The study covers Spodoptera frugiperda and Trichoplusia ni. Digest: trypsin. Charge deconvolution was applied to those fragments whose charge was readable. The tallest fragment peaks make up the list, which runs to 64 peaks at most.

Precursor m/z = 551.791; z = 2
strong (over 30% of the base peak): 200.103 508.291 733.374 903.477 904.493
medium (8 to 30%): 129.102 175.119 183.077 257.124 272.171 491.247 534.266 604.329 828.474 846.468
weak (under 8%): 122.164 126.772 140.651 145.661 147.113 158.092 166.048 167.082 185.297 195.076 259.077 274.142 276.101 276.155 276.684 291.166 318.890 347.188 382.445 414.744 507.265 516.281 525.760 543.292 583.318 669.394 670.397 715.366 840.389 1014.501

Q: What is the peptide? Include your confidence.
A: AQGIEIGSAEK (confidence 99%)

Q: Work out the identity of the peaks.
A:
- 147.113: y1
- 276.155: y2
- 491.247: y5
- 604.329: y6
- 733.374: y7
- 903.477: y9
- 200.103: b2
- 257.124: b3
- 129.102: y1-H2O
- 715.366: y7-H2O
- 1014.501: y10-NH3
- 507.265: y10-H2O++
- 183.077: b2-NH3